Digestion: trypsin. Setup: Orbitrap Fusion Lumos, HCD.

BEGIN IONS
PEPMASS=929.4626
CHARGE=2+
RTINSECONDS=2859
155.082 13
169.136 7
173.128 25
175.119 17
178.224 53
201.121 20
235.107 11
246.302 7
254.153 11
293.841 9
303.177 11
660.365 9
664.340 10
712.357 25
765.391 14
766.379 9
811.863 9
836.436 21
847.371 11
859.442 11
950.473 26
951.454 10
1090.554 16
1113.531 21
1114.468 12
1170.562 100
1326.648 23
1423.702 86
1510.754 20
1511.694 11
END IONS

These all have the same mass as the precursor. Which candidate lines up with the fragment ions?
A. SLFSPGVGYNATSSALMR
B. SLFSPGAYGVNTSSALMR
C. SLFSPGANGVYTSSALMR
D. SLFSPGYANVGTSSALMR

(A)
b and y ions matched in the spectrum: 12 for A, 8 for B, 8 for C and 8 for D.

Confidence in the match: confident
Identified fragments: 155.082 is int PG, 173.128 is a2, 175.119 is y1, 201.121 is b2, 235.107 is int FS, 664.340 is y6, 712.357 is y14(2+), 765.391 is y7, 836.436 is y8, 950.473 is y9, 1113.531 is y10, 1170.562 is y11, 1326.648 is y13, 1423.702 is y14, 1510.754 is y15